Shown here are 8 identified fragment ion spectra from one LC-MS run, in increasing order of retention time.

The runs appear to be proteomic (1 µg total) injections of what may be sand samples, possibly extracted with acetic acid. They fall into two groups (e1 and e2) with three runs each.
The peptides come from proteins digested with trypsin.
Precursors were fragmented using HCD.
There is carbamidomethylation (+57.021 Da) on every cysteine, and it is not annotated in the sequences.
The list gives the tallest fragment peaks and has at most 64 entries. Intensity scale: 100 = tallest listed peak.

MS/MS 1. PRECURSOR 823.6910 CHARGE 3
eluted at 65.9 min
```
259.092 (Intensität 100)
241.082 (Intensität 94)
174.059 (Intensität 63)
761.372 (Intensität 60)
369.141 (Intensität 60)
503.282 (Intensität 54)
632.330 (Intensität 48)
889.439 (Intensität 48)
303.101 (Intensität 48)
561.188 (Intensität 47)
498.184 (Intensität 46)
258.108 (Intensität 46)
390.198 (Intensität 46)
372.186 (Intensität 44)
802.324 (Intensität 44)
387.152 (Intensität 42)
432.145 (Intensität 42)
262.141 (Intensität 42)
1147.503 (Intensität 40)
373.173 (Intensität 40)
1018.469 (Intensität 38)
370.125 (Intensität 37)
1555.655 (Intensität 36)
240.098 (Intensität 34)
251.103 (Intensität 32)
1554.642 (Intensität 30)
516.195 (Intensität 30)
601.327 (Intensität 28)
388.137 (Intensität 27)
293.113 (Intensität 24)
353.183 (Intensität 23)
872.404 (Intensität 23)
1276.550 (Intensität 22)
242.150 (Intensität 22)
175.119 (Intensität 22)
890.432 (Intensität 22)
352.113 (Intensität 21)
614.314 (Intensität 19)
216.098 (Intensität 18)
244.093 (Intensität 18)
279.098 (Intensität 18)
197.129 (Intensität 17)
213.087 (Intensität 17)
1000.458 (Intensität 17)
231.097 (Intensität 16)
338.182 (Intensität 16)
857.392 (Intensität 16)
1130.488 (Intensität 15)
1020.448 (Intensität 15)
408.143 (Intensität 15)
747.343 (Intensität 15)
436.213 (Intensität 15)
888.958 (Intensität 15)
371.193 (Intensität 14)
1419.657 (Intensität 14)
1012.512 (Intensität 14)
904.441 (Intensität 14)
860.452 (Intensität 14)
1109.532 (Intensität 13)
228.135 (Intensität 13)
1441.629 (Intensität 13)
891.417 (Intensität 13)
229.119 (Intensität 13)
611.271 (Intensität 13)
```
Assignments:
262.141 y_2
390.198 y_3
503.282 y_4
632.330 y_5
761.372 y_6
889.439 y_7
1018.469 y_8
1147.503 y_9
1276.550 y_10
1554.642 y_12
174.059 b_1
303.101 b_2
432.145 b_3
561.188 b_4
802.324 b_6
372.186 y_3-H2O
373.173 y_3-NH3
614.314 y_5-H2O
872.404 y_7-NH3
436.213 y_7-H2O²⁺
1000.458 y_8-H2O
1130.488 y_9-NH3
216.098 internal QD-CO
229.119 internal LD
231.097 internal EE-CO
240.098 internal EQ-H2O
241.082 internal EE-H2O
242.150 internal QL
244.093 internal QD
251.103 internal DY-CO
258.108 internal EQ
259.092 internal EE
279.098 internal DY
293.113 internal YE
353.183 internal EQL-H2O
369.141 internal EEQ-H2O
370.125 internal EEE-H2O
371.193 internal EQL
387.152 internal EEQ
388.137 internal EEE
408.143 internal DYE
516.195 internal EEEQ
1555.655 y_12 M+1
Peptide matches:
1) (ac)-MEEEQLLDYEEEQEEIQDK: 99%

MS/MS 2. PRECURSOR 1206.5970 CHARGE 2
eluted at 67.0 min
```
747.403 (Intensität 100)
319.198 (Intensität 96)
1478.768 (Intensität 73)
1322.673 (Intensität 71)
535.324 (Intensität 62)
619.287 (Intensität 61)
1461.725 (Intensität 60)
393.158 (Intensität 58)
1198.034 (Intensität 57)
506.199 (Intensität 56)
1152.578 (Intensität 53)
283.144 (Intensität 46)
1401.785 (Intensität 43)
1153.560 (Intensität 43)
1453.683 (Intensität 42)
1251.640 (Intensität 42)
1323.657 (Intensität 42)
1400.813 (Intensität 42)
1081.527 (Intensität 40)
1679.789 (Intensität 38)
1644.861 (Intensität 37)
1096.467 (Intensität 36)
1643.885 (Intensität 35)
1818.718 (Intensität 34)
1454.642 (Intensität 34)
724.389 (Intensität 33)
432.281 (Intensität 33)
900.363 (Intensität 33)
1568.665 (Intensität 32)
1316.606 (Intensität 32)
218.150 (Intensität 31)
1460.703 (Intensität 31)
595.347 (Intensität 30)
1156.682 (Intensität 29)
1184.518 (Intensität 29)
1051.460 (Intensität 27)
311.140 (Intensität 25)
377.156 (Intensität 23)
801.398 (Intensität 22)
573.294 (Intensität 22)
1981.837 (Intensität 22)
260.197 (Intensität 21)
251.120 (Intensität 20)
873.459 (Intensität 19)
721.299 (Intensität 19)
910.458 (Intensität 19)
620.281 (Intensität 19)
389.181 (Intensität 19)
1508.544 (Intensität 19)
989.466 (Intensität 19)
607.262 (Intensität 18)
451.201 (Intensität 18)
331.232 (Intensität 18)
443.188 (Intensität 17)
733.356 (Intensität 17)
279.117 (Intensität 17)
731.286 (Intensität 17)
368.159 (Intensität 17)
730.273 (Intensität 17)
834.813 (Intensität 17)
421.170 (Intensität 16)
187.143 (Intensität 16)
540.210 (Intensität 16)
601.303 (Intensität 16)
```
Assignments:
260.197 y_2
331.232 y_3
535.324 y_5
747.403 y_7
910.458 y_8
1081.527 y_10
1152.578 y_11
1251.640 y_12
1322.673 y_13
1478.768 y_15
279.117 b_2
393.158 b_3
721.299 b_6
1461.725 y_15-NH3
251.120 a_2
443.188 internal NVND
Peptide matches:
1) MFNVNDNVGVAVAGNYPDGFALK: 90%
Further peaks fit a co-eluting peptide: FYGTFDLDHSENFDEYLTAK (2+, m/z 1206.54): y_2 218.150, b_2 311.140, y_3 319.198, b_3 368.159, y_4 432.281, y_5 595.347, y_6 724.389, b_9 1096.467, y_11 1316.606

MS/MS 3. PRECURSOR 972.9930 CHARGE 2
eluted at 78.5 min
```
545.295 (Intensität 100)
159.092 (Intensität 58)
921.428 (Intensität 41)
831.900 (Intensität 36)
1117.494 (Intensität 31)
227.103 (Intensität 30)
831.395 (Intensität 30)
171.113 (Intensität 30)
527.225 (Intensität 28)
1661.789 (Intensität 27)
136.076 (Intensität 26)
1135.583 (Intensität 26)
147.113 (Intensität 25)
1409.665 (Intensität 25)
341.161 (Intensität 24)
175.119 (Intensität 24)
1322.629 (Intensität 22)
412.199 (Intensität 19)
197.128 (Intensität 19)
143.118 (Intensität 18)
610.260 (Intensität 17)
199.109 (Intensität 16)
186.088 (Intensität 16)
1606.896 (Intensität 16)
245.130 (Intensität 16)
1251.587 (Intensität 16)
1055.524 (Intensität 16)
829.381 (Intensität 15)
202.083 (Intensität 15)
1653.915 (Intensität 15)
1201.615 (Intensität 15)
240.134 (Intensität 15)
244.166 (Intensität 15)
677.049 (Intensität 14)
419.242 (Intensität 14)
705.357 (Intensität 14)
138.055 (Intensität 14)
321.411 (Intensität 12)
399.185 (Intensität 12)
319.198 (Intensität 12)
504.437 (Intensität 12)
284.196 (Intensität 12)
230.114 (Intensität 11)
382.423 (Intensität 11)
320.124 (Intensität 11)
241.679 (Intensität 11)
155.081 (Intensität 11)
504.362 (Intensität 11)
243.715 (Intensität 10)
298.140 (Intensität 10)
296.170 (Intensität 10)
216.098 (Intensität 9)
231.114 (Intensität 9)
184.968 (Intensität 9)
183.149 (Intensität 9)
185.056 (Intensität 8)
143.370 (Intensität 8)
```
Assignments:
147.113 y_1
319.198 y_3
545.295 y_5
921.428 y_8
1661.789 y_15
831.395 y_15²⁺
171.113 b_2
284.196 b_3
143.118 a_2
298.140 internal PEA
341.161 internal PGW
399.185 internal PEAT
412.199 internal PGWA
527.225 internal PGWAD
159.092 immonium W
831.900 y_15²⁺ M+1
Peptide matches:
1) GLLPGWADTIFNDPEATK: 90%

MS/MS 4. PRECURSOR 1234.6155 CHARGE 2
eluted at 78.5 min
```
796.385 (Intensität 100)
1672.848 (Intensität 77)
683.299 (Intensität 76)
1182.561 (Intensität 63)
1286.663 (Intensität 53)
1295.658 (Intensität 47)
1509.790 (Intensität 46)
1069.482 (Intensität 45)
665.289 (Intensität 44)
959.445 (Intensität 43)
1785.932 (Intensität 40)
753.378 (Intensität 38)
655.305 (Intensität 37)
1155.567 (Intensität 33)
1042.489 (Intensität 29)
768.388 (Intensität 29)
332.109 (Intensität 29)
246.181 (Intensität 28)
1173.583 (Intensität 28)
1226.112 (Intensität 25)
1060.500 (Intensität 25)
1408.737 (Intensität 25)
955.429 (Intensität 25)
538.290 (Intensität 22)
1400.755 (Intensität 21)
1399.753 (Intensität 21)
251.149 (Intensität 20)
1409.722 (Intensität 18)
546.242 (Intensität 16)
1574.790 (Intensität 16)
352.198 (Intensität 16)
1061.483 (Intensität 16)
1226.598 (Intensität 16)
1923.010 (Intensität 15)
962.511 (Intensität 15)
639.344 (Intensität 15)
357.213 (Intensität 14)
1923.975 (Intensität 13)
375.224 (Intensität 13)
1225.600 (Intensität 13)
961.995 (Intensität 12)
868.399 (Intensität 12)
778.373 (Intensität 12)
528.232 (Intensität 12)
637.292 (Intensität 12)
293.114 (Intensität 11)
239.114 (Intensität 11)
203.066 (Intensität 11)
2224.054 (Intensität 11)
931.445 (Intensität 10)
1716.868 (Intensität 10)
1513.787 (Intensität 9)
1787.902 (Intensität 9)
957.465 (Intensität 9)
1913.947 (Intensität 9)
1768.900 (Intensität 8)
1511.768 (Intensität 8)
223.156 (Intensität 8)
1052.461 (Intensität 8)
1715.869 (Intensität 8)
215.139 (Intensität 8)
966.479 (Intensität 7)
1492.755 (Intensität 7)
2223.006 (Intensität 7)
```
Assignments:
246.181 y_2
375.224 y_3
538.290 y_4
639.344 y_5
753.378 y_6
868.399 y_7
955.429 y_8
1069.482 y_9
1182.561 y_10
1295.658 y_11
1408.737 y_12
1509.790 y_13
1672.848 y_14
1785.932 y_15
1923.010 y_16
961.995 y_16²⁺
203.066 b_2
332.109 b_3
546.242 b_5
683.299 b_6
796.385 b_7
959.445 b_8
1060.500 b_9
1173.583 b_10
1286.663 b_11
1399.753 b_12
1513.787 b_13
1715.869 b_15
357.213 y_3-H2O
1052.461 y_9-NH3
1492.755 y_13-NH3
1768.900 y_15-NH3
528.232 b_5-H2O
665.289 b_6-H2O
778.373 b_7-H2O
1042.489 b_9-H2O
1155.567 b_10-H2O
1913.947 b_17-NH3
957.465 b_17-NH3²⁺
655.305 a_6
768.388 a_7
1225.600 precursor-H2O²⁺
1226.112 precursor-NH3²⁺
215.139 internal LT
223.156 internal HL-CO
239.114 internal TH
251.149 internal HL
293.114 internal YE
352.198 internal LTH
1400.755 b_12 M+1
1716.868 b_15 M+1
Peptide matches:
1) SDELTHLYTLILNSDNTYEVK: 99%

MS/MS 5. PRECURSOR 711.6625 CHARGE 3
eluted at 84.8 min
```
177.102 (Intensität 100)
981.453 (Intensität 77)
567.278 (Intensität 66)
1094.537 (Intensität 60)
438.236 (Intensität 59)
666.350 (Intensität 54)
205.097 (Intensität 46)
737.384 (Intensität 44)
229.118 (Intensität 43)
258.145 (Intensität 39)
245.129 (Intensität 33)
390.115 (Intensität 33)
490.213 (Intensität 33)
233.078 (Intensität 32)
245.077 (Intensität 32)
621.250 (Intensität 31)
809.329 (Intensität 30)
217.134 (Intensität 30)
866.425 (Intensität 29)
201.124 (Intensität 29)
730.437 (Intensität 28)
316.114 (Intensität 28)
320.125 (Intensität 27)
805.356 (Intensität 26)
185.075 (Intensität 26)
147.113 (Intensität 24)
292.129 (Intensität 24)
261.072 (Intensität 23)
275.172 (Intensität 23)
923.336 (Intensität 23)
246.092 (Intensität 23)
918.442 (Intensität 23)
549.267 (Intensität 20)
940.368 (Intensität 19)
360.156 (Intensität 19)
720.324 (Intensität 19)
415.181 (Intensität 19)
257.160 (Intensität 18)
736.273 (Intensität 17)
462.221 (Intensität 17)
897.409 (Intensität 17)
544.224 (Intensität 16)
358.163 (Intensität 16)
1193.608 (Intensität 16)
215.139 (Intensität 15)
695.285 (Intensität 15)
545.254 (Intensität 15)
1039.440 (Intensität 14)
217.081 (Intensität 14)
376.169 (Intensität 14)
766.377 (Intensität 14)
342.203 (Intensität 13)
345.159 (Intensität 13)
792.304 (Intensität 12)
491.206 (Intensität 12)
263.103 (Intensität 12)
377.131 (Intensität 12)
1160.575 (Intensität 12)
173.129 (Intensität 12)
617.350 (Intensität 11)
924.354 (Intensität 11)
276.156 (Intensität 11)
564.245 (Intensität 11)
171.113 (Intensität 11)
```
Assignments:
147.113 y_1
275.172 y_2
438.236 y_3
567.278 y_4
666.350 y_5
737.384 y_6
866.425 y_7
981.453 y_8
1094.537 y_9
1193.608 y_10
205.097 b_2
320.125 b_3
564.245 b_5
695.285 b_6
809.329 b_7
940.368 b_8
1039.440 b_9
257.160 y_2-H2O
258.145 y_2-NH3
549.267 y_4-H2O
792.304 b_7-NH3
923.336 b_8-NH3
177.102 a_2
292.129 a_3
171.113 internal AV
201.124 internal ID-CO
217.081 internal DE-CO
217.134 internal PF-CO
229.118 internal ID
245.077 internal DE
245.129 internal PF
246.092 internal MN
263.103 internal FD
316.114 internal DEA
345.159 internal NMV
358.163 internal IDE
360.156 internal FDP
376.169 internal PFM
377.131 internal MNM
415.181 internal DEAV
490.213 internal PFMN
621.250 internal PFMNM
720.324 internal PFMNMV
Peptide matches:
1) GFDPFMNMVIDEAVEYQK: 99%

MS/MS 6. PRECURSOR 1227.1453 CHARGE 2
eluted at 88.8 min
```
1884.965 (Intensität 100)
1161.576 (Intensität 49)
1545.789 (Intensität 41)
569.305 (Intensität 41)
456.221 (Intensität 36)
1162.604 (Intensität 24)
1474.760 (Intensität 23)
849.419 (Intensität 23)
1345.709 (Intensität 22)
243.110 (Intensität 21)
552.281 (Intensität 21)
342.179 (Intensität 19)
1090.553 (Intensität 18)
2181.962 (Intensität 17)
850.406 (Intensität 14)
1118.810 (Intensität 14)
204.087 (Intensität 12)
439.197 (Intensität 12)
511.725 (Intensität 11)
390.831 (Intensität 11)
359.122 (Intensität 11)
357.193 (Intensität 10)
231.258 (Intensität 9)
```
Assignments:
849.419 y_8
1090.553 y_10
1161.576 y_11
1345.709 y_13
1474.760 y_14
1545.789 y_15
1884.965 y_18
342.179 b_3
456.221 b_4
569.305 b_5
357.193 y_3-H2O
439.197 b_4-NH3
552.281 b_5-NH3
243.110 internal QN
Peptide matches:
1) NVQNLPEIAEAIAQIANTTSAER: 90%

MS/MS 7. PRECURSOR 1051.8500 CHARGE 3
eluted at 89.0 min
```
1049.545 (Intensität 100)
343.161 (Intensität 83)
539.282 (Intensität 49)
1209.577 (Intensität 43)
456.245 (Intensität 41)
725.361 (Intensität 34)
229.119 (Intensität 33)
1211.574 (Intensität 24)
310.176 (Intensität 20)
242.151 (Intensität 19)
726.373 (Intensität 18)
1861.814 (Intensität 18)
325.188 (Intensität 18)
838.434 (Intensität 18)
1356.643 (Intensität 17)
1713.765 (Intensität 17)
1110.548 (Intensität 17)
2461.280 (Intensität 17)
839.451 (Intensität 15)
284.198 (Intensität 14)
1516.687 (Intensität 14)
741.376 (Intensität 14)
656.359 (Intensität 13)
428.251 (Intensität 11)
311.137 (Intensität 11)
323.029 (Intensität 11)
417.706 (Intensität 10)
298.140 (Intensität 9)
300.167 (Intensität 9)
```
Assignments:
310.176 y_2
539.282 y_4
725.361 y_5
1049.545 y_8
1209.577 y_9
1356.643 y_10
1516.687 y_11
229.119 b_2
343.161 b_3
456.245 b_4
741.376 b_7
1713.765 y_13-H2O
428.251 a_4
242.151 internal LQ
325.188 internal PNL
Peptide matches:
1) DLNLVGELQGAALQTNCFCPNLWTQYK: 90%

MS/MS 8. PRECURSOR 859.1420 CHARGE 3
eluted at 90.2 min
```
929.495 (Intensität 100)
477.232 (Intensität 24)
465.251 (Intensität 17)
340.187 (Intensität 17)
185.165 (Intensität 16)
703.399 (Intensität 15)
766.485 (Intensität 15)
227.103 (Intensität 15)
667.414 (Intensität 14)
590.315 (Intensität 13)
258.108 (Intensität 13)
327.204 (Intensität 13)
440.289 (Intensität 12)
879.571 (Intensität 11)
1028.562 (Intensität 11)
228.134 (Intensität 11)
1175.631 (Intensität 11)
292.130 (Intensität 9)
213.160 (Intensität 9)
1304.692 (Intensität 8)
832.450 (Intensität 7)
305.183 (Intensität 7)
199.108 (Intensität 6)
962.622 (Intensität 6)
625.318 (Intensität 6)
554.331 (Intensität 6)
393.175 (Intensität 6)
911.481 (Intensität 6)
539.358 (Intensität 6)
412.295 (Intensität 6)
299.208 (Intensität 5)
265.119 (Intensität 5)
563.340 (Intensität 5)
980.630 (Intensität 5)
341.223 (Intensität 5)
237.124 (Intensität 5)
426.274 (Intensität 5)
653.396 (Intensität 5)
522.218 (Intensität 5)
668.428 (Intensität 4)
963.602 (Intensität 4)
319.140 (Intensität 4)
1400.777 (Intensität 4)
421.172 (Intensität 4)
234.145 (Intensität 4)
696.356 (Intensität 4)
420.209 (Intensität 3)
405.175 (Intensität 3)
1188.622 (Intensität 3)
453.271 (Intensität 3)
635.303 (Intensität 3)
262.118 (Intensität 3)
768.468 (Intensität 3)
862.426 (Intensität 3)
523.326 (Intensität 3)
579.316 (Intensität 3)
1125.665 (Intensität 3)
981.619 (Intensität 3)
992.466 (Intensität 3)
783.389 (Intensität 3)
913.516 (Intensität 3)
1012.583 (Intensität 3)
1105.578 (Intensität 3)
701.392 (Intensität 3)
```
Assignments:
234.145 y_2
305.183 y_3
420.209 y_4
477.232 y_5
590.315 y_6
703.399 y_7
832.450 y_8
929.495 y_9
465.251 y_9²⁺
1028.562 y_10
1175.631 y_11
213.160 b_2
327.204 b_4
440.289 b_5
539.358 b_6
667.414 b_7
766.485 b_8
879.571 b_9
1400.777 b_13
911.481 y_9-H2O
579.316 y_11-H2O²⁺
1125.665 b_11-H2O
185.165 a_2
299.208 a_4
412.295 a_5
199.108 internal PE-CO
227.103 internal PE
228.134 internal VQ
237.124 internal TY-CO
258.108 internal QE
265.119 internal TY
292.130 internal YQ
340.187 internal PEL
393.175 internal TYQ
405.175 internal QEF
421.172 internal YQE
453.271 internal PELI
522.218 internal TYQE
625.318 internal PELIGD
Peptide matches:
1) IVGGIVQVITYQEFVPELIGDASK: 99%